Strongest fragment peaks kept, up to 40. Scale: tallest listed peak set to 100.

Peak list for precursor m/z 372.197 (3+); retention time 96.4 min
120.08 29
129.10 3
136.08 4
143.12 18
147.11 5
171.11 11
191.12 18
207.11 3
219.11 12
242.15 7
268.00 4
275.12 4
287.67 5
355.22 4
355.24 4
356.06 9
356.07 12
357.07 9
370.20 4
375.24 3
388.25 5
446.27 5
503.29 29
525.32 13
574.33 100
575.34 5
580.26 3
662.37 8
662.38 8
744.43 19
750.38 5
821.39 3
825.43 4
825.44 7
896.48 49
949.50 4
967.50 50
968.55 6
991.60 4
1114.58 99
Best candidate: FAAYHHLQK
Certainty: 99%
Close rivals: -
Molecular formula: C53H75N15O12
Theoretical neutral mass: 1113.5720 Da
Share of listed intensity explained: 50%
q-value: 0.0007
Source protein: Outer membrane protein assembly factor BamA (bamA, O25369)
Species: Helicobacter pylori
Observed mass: 1113.569 Da
Residues the ladder does not order: L7-Q8
Fragment matches:
120.08 29 immonium F
129.10 3 y(1)-H2O
136.08 4 immonium Y
143.12 18 unknown
147.11 5 y(1)
171.11 11 unknown
191.12 18 a(2)
207.11 3 unknown
219.11 12 b(2)
242.15 7 unknown
268.00 4 unknown
275.12 4 unknown
287.67 5 unknown
355.22 4 unknown
355.24 4 unknown
356.06 9 unknown
356.07 12 unknown
357.07 9 unknown
370.20 4 unknown
375.24 3 unknown
388.25 5 y(3)
446.27 5 unknown
503.29 29 unknown
525.32 13 y(4)
574.33 100 unknown
575.34 5 unknown
580.26 3 unknown
662.37 8 unknown
662.38 8 y(5)
744.43 19 unknown
750.38 5 unknown
821.39 3 unknown
825.43 4 y(6)
825.44 7 unknown
896.48 49 y(7)
949.50 4 unknown
967.50 50 y(8)
968.55 6 unknown
991.60 4 unknown
1114.58 99 precursor

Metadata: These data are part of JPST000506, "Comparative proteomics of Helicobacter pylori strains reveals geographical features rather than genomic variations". Sample conditions: organism: Helicobacter pylori. Digestion protease: trypsin.